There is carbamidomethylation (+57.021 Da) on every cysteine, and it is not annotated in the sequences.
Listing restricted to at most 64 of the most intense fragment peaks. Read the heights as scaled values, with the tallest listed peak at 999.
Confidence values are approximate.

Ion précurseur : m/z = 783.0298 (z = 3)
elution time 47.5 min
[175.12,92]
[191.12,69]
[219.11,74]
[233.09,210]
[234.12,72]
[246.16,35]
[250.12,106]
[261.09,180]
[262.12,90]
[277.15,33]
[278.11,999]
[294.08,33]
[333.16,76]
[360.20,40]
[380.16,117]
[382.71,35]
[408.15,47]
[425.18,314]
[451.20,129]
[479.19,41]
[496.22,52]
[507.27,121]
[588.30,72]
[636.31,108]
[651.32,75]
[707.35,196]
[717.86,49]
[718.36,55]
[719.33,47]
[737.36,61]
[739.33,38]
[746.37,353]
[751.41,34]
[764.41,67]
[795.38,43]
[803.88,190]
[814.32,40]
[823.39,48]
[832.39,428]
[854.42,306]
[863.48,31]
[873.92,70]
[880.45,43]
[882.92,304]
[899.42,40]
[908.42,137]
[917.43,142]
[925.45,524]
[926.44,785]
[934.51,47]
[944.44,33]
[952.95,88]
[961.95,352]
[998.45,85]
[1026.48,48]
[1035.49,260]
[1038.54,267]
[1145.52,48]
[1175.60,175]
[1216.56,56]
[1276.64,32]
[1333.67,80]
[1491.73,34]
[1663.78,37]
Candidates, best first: {"YNFASTGN(deam)GTGTHLAFAEFNAR": 0.99}
Molecular formula: C104H147N29O34
Monoisotopic mass: 2346.0665 Da
Error: +0.4 ppm
Intensity explained: 86%
Bonds covered: 20 of 21
Source protein: Probable extra-cytoplasmic solute receptor (H16_A0563, Q0KE59)
Protein positions: 169-190
Precursor neutral mass: 2346.068 Da
Stretches of unproven order: Y1-N2
Ion assignments: y1 175.12, internal FA-28 191.12, internal FA 219.11, internal NF-28 234.12, y2 246.16, a2 250.12, b2-17 261.09, internal NF 262.12, b2 278.11, internal NFA 333.16, y3 360.20, b3-17 408.15, b3 425.18, b4-17 479.19, b4 496.22, y4 507.27, y10^2+ 588.30, y5 636.31, y6 707.35, y13^2+ 717.86, y13^2+ isotope 718.36, y14-18^2+ 737.36, y14^2+ 746.37, y15-17^2+ 795.38, y15^2+ 803.88, y16-18^2+ 823.39, y16^2+ 832.39, y7 854.42, y17-18^2+ 873.92, y17^2+ 882.92, y8-17 908.42, y18-18^2+ 917.43, y8 925.45, y18^2+ 926.44, y19-18^2+ 952.95, y19^2+ 961.95, y20-18^2+ 1026.48, y20^2+ 1035.49, y9 1038.54, y10 1175.60, y11 1276.64, y12 1333.67, y14 1491.73, y16 1663.78

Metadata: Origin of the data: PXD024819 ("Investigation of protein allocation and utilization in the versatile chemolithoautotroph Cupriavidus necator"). Material from Cupriavidus necator H16 was analysed. Recorded for this sample: strain: H16 (DSM 428); genome: GCA_000009285.2; material: whole cells; setting: chemostat steady state; medium: minimal medium, ammonium limitation (fructose carbon source); dilution rate: 0.20 per hour. Peptides were generated by digestion with trypsin. Setup: Q Exactive HF, HCD.